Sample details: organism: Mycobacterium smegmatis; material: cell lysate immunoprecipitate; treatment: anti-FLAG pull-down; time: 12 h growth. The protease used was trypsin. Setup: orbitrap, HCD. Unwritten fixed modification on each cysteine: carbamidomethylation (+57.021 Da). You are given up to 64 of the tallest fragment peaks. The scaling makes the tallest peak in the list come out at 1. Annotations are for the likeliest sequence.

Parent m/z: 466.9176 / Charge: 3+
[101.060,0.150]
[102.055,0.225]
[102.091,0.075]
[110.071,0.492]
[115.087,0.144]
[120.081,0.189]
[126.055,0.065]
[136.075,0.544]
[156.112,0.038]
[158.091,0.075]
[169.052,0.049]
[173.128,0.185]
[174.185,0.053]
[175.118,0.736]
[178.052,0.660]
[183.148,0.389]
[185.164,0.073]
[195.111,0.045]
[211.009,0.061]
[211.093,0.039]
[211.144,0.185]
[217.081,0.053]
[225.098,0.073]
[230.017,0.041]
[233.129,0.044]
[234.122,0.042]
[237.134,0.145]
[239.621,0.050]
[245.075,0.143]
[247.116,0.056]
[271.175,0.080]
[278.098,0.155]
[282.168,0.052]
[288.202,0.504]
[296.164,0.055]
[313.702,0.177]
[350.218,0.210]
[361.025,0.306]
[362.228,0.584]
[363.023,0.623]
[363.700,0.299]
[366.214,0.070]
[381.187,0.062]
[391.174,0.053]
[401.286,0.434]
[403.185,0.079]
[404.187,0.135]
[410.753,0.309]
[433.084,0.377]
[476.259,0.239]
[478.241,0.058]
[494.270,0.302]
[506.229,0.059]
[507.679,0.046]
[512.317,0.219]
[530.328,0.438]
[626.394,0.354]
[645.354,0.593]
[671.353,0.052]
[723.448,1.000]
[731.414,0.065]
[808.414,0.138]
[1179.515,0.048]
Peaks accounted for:
175.118	y1
645.354	y5
136.075	immonium Y
288.202	y2
110.071	immonium H
530.328	y4
401.286	y3
494.270	b5
476.259	b5-H2O
102.055	immonium E
512.317	y4-H2O
350.218	b3
808.414	y6
271.175	y2-NH3
158.091	y1-NH3
185.164	a2
381.187	int. VHSG
296.164	b6^2+
Call: IVHSGPYDELLR
Probability: 99%
Runners-up: none close
Modified residues: none; Mass error: +0.5 ppm; Explained intensity: 41%; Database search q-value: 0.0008; Neutral mass: 1397.731 Da; Order taken from the database: I1-H3, S4-G5